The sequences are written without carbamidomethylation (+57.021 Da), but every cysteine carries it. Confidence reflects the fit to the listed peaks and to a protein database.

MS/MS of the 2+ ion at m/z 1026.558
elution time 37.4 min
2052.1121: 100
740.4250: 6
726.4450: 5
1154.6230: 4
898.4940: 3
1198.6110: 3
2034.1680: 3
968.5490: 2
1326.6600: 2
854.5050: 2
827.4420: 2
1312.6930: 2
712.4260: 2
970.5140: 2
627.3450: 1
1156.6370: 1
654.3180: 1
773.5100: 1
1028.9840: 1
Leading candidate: IASALGGGLSAWNQPIEVIR (0.90)
Matched intensity: 92%
Bond coverage: 6 of 19
From protein: Uncharacterized protein (PDIGIT_LOCUS4131, A0A9W4U867)
Taxon: Periconia digitata
Neutral mass: 2051.101 Da
Annotated peaks: y_6 (726.45), y_7 (854.51), y_8 (968.55), y_9 (1154.62), y_11 (1312.69), b_8 (627.35), b_9 (740.43), b_11 (898.49), b_13 (1198.61), b_14 (1326.66), a_9 (712.43), precursor (2052.11)

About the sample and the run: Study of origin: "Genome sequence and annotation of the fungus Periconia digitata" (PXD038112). The specimen is from Periconia digitata. Experimental condition: strain: Y3 (CNCM I-4278); material: mycelium. Digestion: trypsin. Spectra from timsTOF Pro.